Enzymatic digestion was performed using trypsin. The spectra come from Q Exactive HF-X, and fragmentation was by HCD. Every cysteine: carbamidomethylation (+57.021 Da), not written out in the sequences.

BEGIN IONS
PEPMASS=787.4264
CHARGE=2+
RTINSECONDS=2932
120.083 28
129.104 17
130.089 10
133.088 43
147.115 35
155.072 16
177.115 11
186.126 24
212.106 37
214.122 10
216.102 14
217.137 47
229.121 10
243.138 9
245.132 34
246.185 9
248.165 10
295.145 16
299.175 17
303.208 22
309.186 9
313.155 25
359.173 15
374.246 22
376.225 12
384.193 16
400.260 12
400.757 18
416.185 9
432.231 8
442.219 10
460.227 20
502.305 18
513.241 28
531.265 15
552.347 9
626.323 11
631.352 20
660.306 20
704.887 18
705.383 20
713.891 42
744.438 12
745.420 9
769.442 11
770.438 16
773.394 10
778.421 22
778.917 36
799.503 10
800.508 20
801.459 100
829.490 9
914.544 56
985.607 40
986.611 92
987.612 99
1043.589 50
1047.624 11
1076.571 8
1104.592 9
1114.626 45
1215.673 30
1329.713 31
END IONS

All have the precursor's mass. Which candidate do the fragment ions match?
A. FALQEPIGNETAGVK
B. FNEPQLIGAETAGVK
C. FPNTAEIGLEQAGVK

The answer is C.

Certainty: near certain
Annotated peaks:
imm. F	120.083
y1-H2O	129.104
y1-NH3	130.089
y1	147.115
int PN	212.106
int NT	216.102
a2	217.137
int EI	243.138
b2	245.132
y2	246.185
int PNT-H2O	295.145
y3	303.208
int PNT	313.155
b3	359.173
y4	374.246
int PNTA	384.193
int NTAE	416.185
a4	432.231
b4-H2O	442.219
b4	460.227
y5	502.305
int PNTAE	513.241
b5	531.265
int PNTAEI	626.323
y6	631.352
b6	660.306
y14-H2O++	704.887
y14-NH3++	705.383
y14++	713.891
y7	744.438
b7	773.394
prec-H2O++	778.421
prec-NH3++	778.917
y8	801.459
y9	914.544
y10	1043.589
y11	1114.626
y12	1215.673
y13	1329.713